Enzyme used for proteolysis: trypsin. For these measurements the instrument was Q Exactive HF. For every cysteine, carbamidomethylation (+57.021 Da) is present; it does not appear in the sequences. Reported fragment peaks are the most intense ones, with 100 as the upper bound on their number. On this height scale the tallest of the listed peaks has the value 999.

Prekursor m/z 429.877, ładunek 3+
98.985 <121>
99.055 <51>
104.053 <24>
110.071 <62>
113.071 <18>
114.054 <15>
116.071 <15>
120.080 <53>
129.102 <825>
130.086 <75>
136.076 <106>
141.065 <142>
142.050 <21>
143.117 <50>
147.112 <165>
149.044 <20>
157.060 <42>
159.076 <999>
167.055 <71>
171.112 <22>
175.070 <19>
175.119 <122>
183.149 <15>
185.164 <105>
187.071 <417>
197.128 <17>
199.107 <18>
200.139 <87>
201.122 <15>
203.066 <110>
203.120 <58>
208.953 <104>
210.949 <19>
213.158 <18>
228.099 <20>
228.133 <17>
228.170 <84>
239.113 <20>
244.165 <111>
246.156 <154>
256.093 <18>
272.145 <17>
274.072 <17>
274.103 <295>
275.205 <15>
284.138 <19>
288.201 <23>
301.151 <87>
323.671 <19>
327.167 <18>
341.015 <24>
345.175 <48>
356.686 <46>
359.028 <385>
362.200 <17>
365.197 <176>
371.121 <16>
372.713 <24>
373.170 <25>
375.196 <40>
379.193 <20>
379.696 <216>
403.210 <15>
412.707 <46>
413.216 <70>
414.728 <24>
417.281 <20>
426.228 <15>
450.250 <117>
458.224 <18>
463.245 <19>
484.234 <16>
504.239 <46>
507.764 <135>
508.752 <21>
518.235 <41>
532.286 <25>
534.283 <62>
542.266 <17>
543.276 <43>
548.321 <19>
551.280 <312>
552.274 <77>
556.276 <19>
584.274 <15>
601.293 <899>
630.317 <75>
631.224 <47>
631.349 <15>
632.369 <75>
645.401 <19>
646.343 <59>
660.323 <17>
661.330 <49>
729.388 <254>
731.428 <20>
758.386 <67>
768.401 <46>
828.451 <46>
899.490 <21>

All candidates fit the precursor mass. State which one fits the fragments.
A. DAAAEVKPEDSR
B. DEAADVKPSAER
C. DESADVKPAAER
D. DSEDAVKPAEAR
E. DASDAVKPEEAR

E: DASDAVKPEEAR.

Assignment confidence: confident, 99%
Fragment matches: 175.119 y1, 246.156 y2, 375.196 y3, 504.239 y4, 601.293 y5, 301.151 y5^2+, 729.388 y6, 365.197 y6^2+, 828.451 y7, 414.728 y7^2+, 899.490 y8, 450.250 y8^2+, 507.764 y9^2+, 551.280 y10^2+, 187.071 b2, 274.103 b3, 356.686 y6-NH3^2+, 256.093 b3-H2O, 371.121 b4-H2O, 159.076 a2, 143.117 int(AV-CO), 171.112 int(AV), 175.070 int(SD-CO), 203.066 int(SD), 228.170 int(VK), 373.170 int(SDAV)